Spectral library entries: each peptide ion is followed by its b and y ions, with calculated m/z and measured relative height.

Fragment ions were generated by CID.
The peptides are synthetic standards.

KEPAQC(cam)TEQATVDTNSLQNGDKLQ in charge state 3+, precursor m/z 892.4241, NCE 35
- 260.160|13 <y2>
- 337.677|38 <y6(2+)>
- 355.198|38 <b3>
- 388.255|38 <y3>
- 401.706|13 <y7(2+)>
- 426.235|26 <b4>
- 458.248|38 <y8(2+)>
- 501.764|26 <y9(2+)>
- 503.282|90 <y4>
- 536.740|51 <b9(2+)>
- 554.293|26 <b5>
- 558.786|64 <y10(2+)>
- 560.304|51 <y5>
- 572.259|90 <b10(2+)>
- 609.310|26 <y11(2+)>
- 622.782|51 <b11(2+)>
- 672.317|128 <b12(2+)>
- 674.347|205 <y6>
- 714.324|64 <b6>
- 716.357|51 <y13(2+)>
- 729.830|179 <b13(2+)>
- 780.354|282 <b14(2+)>
- 802.405|167 <y7>
- 815.372|346 <b7>
- 837.375|410 <b15(2+)>
- 866.429|333 <y16(2+)>
- 880.891|474 <b16(2+)>
- 915.489|51 <y8>
- 930.950|51 <y17(2+)>
- 937.433|128 <b17(2+)>
- 944.414|103 <b8>
- 981.474|38 <y18(2+)>
- 1001.463|449 <b18(2+)>
- 1002.521|103 <y9>
- 1058.484|115 <b19(2+)>
- 1061.490|77 <y19(2+)>
- 1072.473|77 <b9>
- 1086.995|154 <b20(2+)>
- 1116.564|141 <y10>
- 1125.519|77 <y20(2+)>
- 1143.510|167 <b10>
- 1144.508|551 <b21(2+)>
- 1161.037|51 <y21(2+)>
- 1208.556|859 <b22(2+)>
- 1209.564|321 <y22(2+)>
- 1217.612|128 <y11>
- 1244.558|51 <b11>
- 1265.098|1000 <b23(2+)>
- 1274.085|115 <y23(2+)>
- 1332.639|64 <y12>
- 1343.626|77 <b12>
- 1431.707|51 <y13>
- 1458.653|26 <b13>
- 1559.701|26 <b14>

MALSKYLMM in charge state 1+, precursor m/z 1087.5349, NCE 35
- 316.169|10 <b3>
- 403.201|30 <b4>
- 531.296|80 <b5>
- 685.341|50 <y5>
- 694.359|280 <b6>
- 772.373|90 <y6>
- 807.443|540 <b7>
- 885.457|40 <y7>
- 938.484|1000 <b8>
- 956.494|20 <y8>

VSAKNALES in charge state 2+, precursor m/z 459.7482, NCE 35
- 187.108|70 <b2>
- 235.092|110 <y2>
- 342.706|90 <b7(2+)>
- 348.177|20 <y3>
- 366.698|40 <y7(2+)>
- 386.240|50 <b4>
- 407.227|1000 <b8(2+)>
- 410.214|40 <y8(2+)>
- 419.214|30 <y4>
- 500.283|10 <b5>
- 533.257|10 <y5>
- 571.320|40 <b6>
- 661.352|20 <y6>
- 684.404|330 <b7>
- 732.389|150 <y7>
- 813.446|160 <b8>
- 819.421|30 <y8>

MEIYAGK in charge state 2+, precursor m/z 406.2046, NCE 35
- 204.134|20 <y2>
- 261.090|540 <b2>
- 275.171|40 <y3>
- 374.174|110 <b3>
- 438.235|240 <y4>
- 551.319|1000 <y5>
- 608.275|10 <b5>
- 680.361|400 <y6>

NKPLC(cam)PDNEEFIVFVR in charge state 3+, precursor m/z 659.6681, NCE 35
- 243.145|70 <b2>
- 274.187|80 <y2>
- 307.160|10 <b5(2+)>
- 317.208|20 <y5(2+)>
- 390.742|70 <y6(2+)>
- 413.200|20 <b7(2+)>
- 421.256|530 <y3>
- 453.282|80 <b4>
- 455.263|20 <y7(2+)>
- 470.221|40 <b8(2+)>
- 519.785|20 <y8(2+)>
- 520.324|1000 <y4>
- 534.743|240 <b9(2+)>
- 576.806|160 <y9(2+)>
- 599.264|290 <b10(2+)>
- 613.313|360 <b5>
- 633.408|600 <y5>
- 634.320|220 <y10(2+)>
- 672.798|320 <b11(2+)>
- 682.846|290 <y11(2+)>
- 729.340|230 <b12(2+)>
- 762.861|130 <y12(2+)>
- 778.874|290 <b13(2+)>
- 780.477|650 <y6>
- 825.392|90 <b7>
- 852.409|120 <b14(2+)>
- 867.930|990 <y14(2+)>
- 901.943|100 <b15(2+)>
- 909.519|260 <y7>
- 931.977|20 <y15(2+)>
- 939.435|50 <b8>
- 1038.562|50 <y8>
- 1068.478|60 <b9>
- 1152.605|30 <y9>
- 1197.521|70 <b10>
- 1344.589|30 <b11>
- 1364.684|20 <y11>

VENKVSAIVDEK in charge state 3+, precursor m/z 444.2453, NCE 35
- 147.113|40 <y1>
- 229.118|230 <b2>
- 245.629|80 <y4(2+)>
- 276.155|380 <y2>
- 285.666|20 <b5(2+)>
- 302.171|190 <y5(2+)>
- 329.182|80 <b6(2+)>
- 337.690|40 <y6(2+)>
- 343.161|30 <b3>
- 364.701|130 <b7(2+)>
- 381.206|80 <y7(2+)>
- 391.182|240 <y3>
- 421.243|250 <b8(2+)>
- 430.740|50 <y8(2+)>
- 470.777|80 <b9(2+)>
- 471.256|110 <b4>
- 490.251|840 <y4>
- 494.787|30 <y9(2+)>
- 528.290|380 <b10(2+)>
- 551.809|1000 <y10(2+)>
- 570.325|130 <b5>
- 592.812|30 <b11(2+)>
- 603.335|270 <y5>
- 616.330|660 <y11(2+)>
- 657.357|100 <b6>
- 674.372|100 <y6>
- 728.394|360 <b7>
- 761.404|110 <y7>
- 841.478|120 <b8>
- 860.472|50 <y8>